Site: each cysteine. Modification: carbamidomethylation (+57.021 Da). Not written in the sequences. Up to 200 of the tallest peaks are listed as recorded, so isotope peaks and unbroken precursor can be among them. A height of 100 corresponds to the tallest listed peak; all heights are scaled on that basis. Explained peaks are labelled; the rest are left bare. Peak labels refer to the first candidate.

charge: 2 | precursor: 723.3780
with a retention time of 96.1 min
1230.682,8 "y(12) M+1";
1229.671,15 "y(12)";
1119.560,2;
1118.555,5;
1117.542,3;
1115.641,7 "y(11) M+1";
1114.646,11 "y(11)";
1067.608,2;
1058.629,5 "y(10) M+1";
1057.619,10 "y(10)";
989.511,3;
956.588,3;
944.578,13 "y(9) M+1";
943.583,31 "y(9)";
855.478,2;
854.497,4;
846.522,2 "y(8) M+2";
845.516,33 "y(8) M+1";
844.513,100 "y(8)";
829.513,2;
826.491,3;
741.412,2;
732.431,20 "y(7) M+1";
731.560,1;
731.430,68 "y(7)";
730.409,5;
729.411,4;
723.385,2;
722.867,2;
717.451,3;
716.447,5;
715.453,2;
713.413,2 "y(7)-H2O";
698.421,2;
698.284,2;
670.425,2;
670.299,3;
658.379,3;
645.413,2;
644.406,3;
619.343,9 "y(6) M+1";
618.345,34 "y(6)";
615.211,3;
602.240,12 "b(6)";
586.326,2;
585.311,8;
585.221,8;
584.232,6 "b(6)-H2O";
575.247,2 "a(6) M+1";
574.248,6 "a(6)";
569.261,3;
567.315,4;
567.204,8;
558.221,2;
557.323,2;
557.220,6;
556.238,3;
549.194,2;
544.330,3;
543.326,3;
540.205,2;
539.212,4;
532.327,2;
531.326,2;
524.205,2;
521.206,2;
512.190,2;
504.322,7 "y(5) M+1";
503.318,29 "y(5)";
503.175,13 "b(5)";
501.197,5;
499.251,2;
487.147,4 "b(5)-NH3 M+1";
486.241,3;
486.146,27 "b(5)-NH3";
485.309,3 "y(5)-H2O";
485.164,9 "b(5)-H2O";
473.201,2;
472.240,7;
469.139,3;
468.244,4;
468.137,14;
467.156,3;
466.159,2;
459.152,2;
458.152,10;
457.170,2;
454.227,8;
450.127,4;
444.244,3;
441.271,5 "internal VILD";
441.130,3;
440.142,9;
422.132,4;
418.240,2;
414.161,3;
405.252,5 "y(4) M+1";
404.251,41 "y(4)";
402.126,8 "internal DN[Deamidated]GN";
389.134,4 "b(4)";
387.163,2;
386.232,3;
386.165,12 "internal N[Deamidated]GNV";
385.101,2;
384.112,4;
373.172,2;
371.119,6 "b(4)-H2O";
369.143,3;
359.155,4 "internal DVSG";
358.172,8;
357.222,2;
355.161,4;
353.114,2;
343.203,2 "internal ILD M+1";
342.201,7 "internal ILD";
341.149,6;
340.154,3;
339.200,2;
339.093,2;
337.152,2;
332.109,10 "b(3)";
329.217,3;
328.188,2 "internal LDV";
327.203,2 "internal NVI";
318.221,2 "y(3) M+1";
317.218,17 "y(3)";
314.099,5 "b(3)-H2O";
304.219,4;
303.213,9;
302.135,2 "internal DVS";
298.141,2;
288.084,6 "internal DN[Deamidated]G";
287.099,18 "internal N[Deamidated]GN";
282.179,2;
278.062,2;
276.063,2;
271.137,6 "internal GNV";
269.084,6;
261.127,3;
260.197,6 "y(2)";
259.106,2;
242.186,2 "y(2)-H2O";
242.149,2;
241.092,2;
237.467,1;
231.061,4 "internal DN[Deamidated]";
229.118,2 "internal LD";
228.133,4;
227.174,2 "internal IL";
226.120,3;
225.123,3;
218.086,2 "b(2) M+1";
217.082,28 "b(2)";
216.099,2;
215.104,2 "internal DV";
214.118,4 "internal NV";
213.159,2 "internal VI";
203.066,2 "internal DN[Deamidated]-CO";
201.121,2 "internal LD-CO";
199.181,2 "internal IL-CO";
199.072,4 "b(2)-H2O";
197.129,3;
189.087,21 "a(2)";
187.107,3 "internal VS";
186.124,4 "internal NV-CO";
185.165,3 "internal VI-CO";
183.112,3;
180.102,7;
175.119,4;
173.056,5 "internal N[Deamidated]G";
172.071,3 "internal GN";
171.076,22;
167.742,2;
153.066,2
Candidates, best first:
1. TDN[Deamidated]GNVILDVSGLK [0.99]
Molecular formula: C61H104N16O24 | Theoretical neutral mass: 1444.7409 Da | Error: +0.4 ppm | Share of listed intensity explained: 67% | Bonds covered: 11 of 13 | Organism: Cupriavidus metallidurans | Measured neutral mass: 1444.741 Da | Order not shown by the fragments: T1-D2, L13-K14

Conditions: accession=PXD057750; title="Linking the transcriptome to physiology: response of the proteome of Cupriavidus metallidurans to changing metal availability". The sample was obtained from Cupriavidus metallidurans CH34. Sample conditions: medium: Tris-buffered mineral salt medium with sodium gluconate. The digestion used trypsin. Spectra were acquired by HCD fragmentation; the instrument was Orbitrap Exploris 480.